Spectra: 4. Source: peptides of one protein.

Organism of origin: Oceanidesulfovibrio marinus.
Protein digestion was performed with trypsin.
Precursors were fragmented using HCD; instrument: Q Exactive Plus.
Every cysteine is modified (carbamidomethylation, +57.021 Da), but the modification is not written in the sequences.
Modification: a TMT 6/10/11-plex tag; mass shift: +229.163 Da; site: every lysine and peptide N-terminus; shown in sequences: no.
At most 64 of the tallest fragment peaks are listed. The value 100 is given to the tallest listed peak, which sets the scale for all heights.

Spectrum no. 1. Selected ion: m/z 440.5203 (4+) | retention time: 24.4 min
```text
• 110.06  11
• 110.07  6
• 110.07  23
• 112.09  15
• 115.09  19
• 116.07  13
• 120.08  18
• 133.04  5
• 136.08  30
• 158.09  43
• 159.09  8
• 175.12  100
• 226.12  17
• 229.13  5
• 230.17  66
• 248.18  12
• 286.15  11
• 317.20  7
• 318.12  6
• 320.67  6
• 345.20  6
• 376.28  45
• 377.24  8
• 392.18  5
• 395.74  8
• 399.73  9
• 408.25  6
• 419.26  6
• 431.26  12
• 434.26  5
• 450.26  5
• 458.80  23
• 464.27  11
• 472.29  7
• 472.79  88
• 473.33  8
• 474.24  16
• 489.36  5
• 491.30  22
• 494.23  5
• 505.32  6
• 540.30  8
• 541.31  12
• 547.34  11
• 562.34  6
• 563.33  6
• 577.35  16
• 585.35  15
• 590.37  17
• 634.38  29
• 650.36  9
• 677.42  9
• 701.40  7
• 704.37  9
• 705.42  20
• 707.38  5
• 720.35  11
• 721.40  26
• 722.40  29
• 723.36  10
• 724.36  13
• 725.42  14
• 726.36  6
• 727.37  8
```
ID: DEIKPQVDK (0.99)
Peak identities:
```text
• 110.06  11 = none
• 110.07  6 = none
• 110.07  23 = none
• 112.09  15 = none
• 115.09  19 = none
• 116.07  13 = none
• 120.08  18 = none
• 133.04  5 = none
• 136.08  30 = none
• 158.09  43 = none
• 159.09  8 = none
• 175.12  100 = none
• 226.12  17 = none
• 229.13  5 = none
• 230.17  66 = cleaved tag
• 248.18  12 = none
• 286.15  11 = none
• 317.20  7 = a1
• 318.12  6 = none
• 320.67  6 = none
• 345.20  6 = b1
• 376.28  45 = y1
• 377.24  8 = none
• 392.18  5 = none
• 395.74  8 = none
• 399.73  9 = y5-NH3^2+
• 408.25  6 = y5^2+
• 419.26  6 = none
• 431.26  12 = none
• 434.26  5 = none
• 450.26  5 = none
• 458.80  23 = none
• 464.27  11 = none
• 472.29  7 = y8^3+
• 472.79  88 = b4^2+
• 473.33  8 = none
• 474.24  16 = b2
• 489.36  5 = none
• 491.30  22 = y2
• 494.23  5 = none
• 505.32  6 = none
• 540.30  8 = none
• 541.31  12 = none
• 547.34  11 = none
• 562.34  6 = none
• 563.33  6 = none
• 577.35  16 = none
• 585.35  15 = b6^2+
• 590.37  17 = y3
• 634.38  29 = none
• 650.36  9 = none
• 677.42  9 = none
• 701.40  7 = y4-NH3
• 704.37  9 = none
• 705.42  20 = none
• 707.38  5 = none
• 720.35  11 = none
• 721.40  26 = none
• 722.40  29 = none
• 723.36  10 = none
• 724.36  13 = none
• 725.42  14 = none
• 726.36  6 = none
• 727.37  8 = none
```

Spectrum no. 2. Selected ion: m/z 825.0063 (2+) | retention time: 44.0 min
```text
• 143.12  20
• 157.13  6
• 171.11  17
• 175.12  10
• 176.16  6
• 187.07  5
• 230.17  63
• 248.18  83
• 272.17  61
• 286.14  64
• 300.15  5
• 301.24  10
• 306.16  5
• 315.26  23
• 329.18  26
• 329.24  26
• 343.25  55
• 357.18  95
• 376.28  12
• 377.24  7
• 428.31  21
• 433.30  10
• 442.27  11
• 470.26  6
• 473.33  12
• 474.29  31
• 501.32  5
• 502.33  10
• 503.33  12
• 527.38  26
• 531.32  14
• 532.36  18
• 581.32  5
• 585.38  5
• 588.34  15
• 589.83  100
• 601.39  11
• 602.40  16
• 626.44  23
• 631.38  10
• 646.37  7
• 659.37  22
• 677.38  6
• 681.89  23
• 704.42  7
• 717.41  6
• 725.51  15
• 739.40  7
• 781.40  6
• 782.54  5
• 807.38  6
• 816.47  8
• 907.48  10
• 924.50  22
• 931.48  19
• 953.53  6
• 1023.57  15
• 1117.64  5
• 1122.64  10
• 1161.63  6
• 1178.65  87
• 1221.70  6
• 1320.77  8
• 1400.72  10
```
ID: VVVVVGYGDVGK (0.99)
Peak identities:
```text
• 143.12  20 = none
• 157.13  6 = none
• 171.11  17 = none
• 175.12  10 = none
• 176.16  6 = none
• 187.07  5 = none
• 230.17  63 = cleaved tag
• 248.18  83 = none
• 272.17  61 = none
• 286.14  64 = none
• 300.15  5 = none
• 301.24  10 = a1
• 306.16  5 = none
• 315.26  23 = none
• 329.18  26 = none
• 329.24  26 = b1
• 343.25  55 = none
• 357.18  95 = none
• 376.28  12 = y1
• 377.24  7 = none
• 428.31  21 = b2
• 433.30  10 = y2
• 442.27  11 = none
• 470.26  6 = none
• 473.33  12 = none
• 474.29  31 = none
• 501.32  5 = none
• 502.33  10 = none
• 503.33  12 = none
• 527.38  26 = b3
• 531.32  14 = none
• 532.36  18 = y3
• 581.32  5 = none
• 585.38  5 = none
• 588.34  15 = none
• 589.83  100 = none
• 601.39  11 = none
• 602.40  16 = none
• 626.44  23 = b4
• 631.38  10 = none
• 646.37  7 = none
• 659.37  22 = none
• 677.38  6 = none
• 681.89  23 = none
• 704.42  7 = y5
• 717.41  6 = none
• 725.51  15 = b5
• 739.40  7 = none
• 781.40  6 = none
• 782.54  5 = b6
• 807.38  6 = none
• 816.47  8 = none
• 907.48  10 = none
• 924.50  22 = y7
• 931.48  19 = none
• 953.53  6 = none
• 1023.57  15 = y8
• 1117.64  5 = b9
• 1122.64  10 = y9
• 1161.63  6 = none
• 1178.65  87 = none
• 1221.70  6 = y10
• 1320.77  8 = y11
• 1400.72  10 = none
```

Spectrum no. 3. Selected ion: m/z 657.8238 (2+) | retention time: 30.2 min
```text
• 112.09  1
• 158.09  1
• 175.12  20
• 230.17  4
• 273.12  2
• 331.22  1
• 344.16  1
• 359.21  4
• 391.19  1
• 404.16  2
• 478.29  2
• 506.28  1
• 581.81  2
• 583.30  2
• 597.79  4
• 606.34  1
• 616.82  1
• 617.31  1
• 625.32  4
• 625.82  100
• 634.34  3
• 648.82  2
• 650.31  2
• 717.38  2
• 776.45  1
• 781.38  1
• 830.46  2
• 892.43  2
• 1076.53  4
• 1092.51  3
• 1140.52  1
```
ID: EFQM(+15.99)IMDR (0.99)
Peak identities:
```text
• 112.09  1 = immonium R-NH3
• 158.09  1 = y1-NH3
• 175.12  20 = y1
• 230.17  4 = cleaved tag
• 273.12  2 = y2-NH3
• 331.22  1 = a1
• 344.16  1 = none
• 359.21  4 = b1
• 391.19  1 = none
• 404.16  2 = y3-NH3
• 478.29  2 = a2
• 506.28  1 = b2
• 581.81  2 = none
• 583.30  2 = none
• 597.79  4 = none
• 606.34  1 = a3
• 616.82  1 = none
• 617.31  1 = b3-NH3
• 625.32  4 = none
• 625.82  100 = precursor-CH4SO^2+
• 634.34  3 = b3
• 648.82  2 = precursor-H2O^2+
• 650.31  2 = none
• 717.38  2 = b4-CH4SO
• 776.45  1 = none
• 781.38  1 = b4
• 830.46  2 = b5-CH4SO
• 892.43  2 = y7-CH4SO
• 1076.53  4 = b7-CH4SO
• 1092.51  3 = none
• 1140.52  1 = b7
```

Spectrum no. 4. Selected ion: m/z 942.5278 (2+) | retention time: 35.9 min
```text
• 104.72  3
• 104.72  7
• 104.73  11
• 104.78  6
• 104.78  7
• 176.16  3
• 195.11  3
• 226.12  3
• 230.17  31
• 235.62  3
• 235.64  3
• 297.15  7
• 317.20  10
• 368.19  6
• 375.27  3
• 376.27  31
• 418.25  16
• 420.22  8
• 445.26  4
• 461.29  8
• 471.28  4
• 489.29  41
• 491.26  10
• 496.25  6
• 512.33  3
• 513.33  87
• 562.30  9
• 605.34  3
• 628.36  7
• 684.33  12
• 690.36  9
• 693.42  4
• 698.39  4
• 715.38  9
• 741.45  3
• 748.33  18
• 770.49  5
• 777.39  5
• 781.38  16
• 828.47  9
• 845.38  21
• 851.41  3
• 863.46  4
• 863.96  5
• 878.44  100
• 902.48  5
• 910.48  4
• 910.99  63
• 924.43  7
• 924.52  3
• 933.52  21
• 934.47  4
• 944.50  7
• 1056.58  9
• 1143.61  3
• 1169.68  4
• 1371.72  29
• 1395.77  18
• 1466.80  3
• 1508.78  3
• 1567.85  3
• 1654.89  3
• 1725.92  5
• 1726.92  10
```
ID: STAPELDLSLDHK (0.99)
Peak identities:
```text
• 104.72  3 = none
• 104.72  7 = none
• 104.73  11 = none
• 104.78  6 = none
• 104.78  7 = none
• 176.16  3 = none
• 195.11  3 = none
• 226.12  3 = none
• 230.17  31 = cleaved tag
• 235.62  3 = none
• 235.64  3 = none
• 297.15  7 = none
• 317.20  10 = b1
• 368.19  6 = none
• 375.27  3 = none
• 376.27  31 = y1
• 418.25  16 = b2
• 420.22  8 = none
• 445.26  4 = none
• 461.29  8 = a3
• 471.28  4 = none
• 489.29  41 = b3
• 491.26  10 = none
• 496.25  6 = none
• 512.33  3 = none
• 513.33  87 = y2
• 562.30  9 = none
• 605.34  3 = none
• 628.36  7 = y3
• 684.33  12 = none
• 690.36  9 = none
• 693.42  4 = none
• 698.39  4 = y10^2+
• 715.38  9 = b5
• 741.45  3 = y4
• 748.33  18 = none
• 770.49  5 = none
• 777.39  5 = none
• 781.38  16 = none
• 828.47  9 = b6
• 845.38  21 = none
• 851.41  3 = none
• 863.46  4 = none
• 863.96  5 = none
• 878.44  100 = none
• 902.48  5 = none
• 910.48  4 = none
• 910.99  63 = none
• 924.43  7 = none
• 924.52  3 = none
• 933.52  21 = precursor-H2O^2+
• 934.47  4 = none
• 944.50  7 = none
• 1056.58  9 = b8
• 1143.61  3 = b9
• 1169.68  4 = y8
• 1371.72  29 = b11
• 1395.77  18 = y10
• 1466.80  3 = y11
• 1508.78  3 = b12
• 1567.85  3 = y12
• 1654.89  3 = none
• 1725.92  5 = none
• 1726.92  10 = none
```

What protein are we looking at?
Adenosylhomocysteinase (ahcY, A0A6P1ZNC1).

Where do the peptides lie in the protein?
STAPELDLSLDHK (4-16), EFQMIMDR (170-177), VVVVVGYGDVGK (261-272), DEIKPQVDK (366-374).

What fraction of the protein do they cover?
They cover 42 of 477 residues (9%).